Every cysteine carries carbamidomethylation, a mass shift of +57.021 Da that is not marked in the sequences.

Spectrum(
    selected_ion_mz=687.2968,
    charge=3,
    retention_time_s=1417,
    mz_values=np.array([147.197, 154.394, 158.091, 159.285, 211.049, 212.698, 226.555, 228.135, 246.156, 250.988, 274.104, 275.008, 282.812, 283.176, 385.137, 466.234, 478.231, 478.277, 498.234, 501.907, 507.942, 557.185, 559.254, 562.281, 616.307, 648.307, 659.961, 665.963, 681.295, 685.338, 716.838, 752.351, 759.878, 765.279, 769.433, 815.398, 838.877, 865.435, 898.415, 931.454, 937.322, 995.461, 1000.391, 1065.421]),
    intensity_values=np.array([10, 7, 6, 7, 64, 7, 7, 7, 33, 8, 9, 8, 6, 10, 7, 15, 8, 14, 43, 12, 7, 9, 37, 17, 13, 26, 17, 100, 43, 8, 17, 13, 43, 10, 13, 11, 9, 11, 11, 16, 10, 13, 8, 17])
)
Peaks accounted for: 478.28 y4; 898.42 y8; 995.46 y9; 498.23 y9(2+); 562.28 y10(2+); 648.31 y12(2+); 716.84 y13(2+); 752.35 y14(2+); 385.14 b4; 557.19 b6; 765.28 b8; 937.32 b10; 1065.42 b11; 158.09 y1-17; 466.23 y9-64(2+); 616.31 y12-64(2+); 665.96 precursor-64(3+); 681.30 precursor-18(3+); 274.10 internal GSE; 283.18 internal KPG
Peptide call: (pyro)-QGSEGDAHGDKPGM(ox)TDFVGR
Chance of being right: 90%
PTMs: cyclisation to pyroglutamate on the N-terminus and oxidation on M14
Calculated mass: 2058.8701 Da
Precursor mass error: -0.8 ppm
Share of listed intensity explained: 53%
Bonds covered: 8 of 19
Source protein: Acyl-CoA-binding protein (H16_A2119, Q0K9V3)
Protein's organism: Cupriavidus necator
Measured neutral mass: 2058.869 Da

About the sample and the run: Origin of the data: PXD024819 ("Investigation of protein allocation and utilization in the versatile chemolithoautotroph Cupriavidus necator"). The biological source of the sample is Cupriavidus necator H16. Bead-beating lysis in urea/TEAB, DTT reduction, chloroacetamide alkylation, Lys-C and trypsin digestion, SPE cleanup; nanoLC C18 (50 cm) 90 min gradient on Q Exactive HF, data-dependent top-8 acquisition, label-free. Cleavage enzyme: trypsin. For these measurements the instrument was Q Exactive HF and fragmentation was done by HCD.